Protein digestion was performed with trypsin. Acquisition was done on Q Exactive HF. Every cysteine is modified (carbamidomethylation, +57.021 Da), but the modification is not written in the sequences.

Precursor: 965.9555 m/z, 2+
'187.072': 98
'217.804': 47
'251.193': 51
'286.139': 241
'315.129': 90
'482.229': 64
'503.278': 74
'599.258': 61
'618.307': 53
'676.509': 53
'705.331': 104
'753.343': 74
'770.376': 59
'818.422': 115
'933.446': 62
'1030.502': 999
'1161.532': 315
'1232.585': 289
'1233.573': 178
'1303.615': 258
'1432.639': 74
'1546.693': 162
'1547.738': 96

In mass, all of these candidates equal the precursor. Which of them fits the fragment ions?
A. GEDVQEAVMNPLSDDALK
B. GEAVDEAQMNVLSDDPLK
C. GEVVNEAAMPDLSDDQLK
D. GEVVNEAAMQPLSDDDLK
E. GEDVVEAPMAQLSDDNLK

C, sequence GEVVNEAAMPDLSDDQLK. The b and y ions that match come to 1 for A, 1 for B, 14 for C, 9 for D and 1 for E.

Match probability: 99%
Fragment assignments: 187.072: b2, 286.139: b3, 315.129: int. NEA, 482.229: b5-NH3, 503.278: y4, 618.307: y5, 705.331: y6, 753.343: b8-NH3, 770.376: b8, 818.422: y7, 933.446: y8, 1030.502: y9, 1161.532: y10, 1232.585: y11, 1303.615: y12, 1432.639: y13, 1546.693: y14